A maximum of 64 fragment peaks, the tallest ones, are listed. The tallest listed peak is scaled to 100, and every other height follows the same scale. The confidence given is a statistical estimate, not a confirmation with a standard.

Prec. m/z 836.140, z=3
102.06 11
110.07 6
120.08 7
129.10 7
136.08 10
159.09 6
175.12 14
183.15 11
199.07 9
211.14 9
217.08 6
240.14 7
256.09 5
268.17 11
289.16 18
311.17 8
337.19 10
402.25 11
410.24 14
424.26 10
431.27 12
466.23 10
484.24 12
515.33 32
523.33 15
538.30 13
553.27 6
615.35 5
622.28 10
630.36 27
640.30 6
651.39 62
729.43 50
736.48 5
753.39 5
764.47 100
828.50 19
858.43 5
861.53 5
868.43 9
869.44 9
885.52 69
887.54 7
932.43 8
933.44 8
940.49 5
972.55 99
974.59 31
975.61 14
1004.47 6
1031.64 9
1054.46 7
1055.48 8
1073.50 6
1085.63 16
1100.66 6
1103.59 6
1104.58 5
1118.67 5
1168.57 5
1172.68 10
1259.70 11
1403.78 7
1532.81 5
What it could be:
1. IPAAAVQIPIGSESSLSGVVDLINR, probability 0.99
Formula: C110H188N30O36
Monoisotopic mass: 2505.3803 Da
Matched intensity: 73%
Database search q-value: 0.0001
Species: Saccharomyces cerevisiae
Observed mass: 2505.398 Da
Stretches of unproven order: I1-P2
Annotated peaks:
764.47 b8+
972.55 y9+
885.52 y8+
651.39 b7+
729.43 y6+
515.33 y4+
630.36 y5+
828.50 y7+
289.16 y2+
1085.63 y10+
523.33 b6+
410.24 PAAAV internal
175.12 y1+
538.30 PAAAVQ internal
1259.70 y12+
102.06 immonium E
183.15 a2+
402.25 y3+
268.17 PIG internal
1172.68 y11+
424.26 b5+
1031.64 b11+
211.14 b2+
199.07 SE-H2O internal
311.17 PAAA internal
1403.78 b15-H2O+
240.14 PAA internal
1100.66 b12-H2O+
217.08 SE internal
736.48 a8+
1532.81 y15+
861.53 b9+
1118.67 b12+

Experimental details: The sample material stems from Saccharomyces cerevisiae. Percoll-gradient purified mitochondria from YPGlyA-grown cells, guanidine lysis, acetone precipitation, tryptic digestion; Evosep One with Orbitrap Exploris 480, DDA positive mode; searches include phosphoadenosine (HKSTY) and phosphorylation variable modifications. The sample: material: mitochondria; genotype: wild type; method: Orbitrap Exploris 480, DDA positive mode. Digested with trypsin. MS/MS fragmentation: HCD.